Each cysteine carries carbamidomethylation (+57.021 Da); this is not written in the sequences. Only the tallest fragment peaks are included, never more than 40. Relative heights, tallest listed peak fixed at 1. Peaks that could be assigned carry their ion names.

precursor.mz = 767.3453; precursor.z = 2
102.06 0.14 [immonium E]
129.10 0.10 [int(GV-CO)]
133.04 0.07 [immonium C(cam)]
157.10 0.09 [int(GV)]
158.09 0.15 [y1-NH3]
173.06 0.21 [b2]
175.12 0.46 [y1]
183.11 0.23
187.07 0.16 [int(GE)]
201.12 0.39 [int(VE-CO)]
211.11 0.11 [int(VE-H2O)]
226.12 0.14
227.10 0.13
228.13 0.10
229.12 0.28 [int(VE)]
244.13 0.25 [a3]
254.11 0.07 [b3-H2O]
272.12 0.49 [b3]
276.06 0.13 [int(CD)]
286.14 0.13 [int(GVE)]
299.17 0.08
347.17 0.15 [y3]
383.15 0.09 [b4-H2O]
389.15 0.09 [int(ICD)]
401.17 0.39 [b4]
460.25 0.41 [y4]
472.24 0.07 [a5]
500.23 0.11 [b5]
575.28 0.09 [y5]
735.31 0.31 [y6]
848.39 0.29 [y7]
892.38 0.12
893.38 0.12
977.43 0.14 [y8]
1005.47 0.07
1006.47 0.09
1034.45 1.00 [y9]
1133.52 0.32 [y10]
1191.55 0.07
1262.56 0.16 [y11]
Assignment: DGVEVGEICDLGDR
Certainty: 99%
Modifications: only the fixed ones
Elemental formula: C61H100N18O26S
Precursor mass error: -1.1 ppm
Matched intensity: 86%
Bonds covered: 11 of 13
Taxon: Brugia malayi
Neutral mass: 1532.676 Da

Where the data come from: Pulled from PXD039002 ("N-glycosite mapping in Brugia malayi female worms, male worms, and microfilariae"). Taxonomy: Brugia malayi. Sample details: material: microfilariae; time: microfilariae; treatment: PNGase F deglycosylation in 18O water; extract: total tryptic peptides (no enrichment). Peptides were generated by digestion with trypsin. Data were collected with HCD fragmentation on Q Exactive.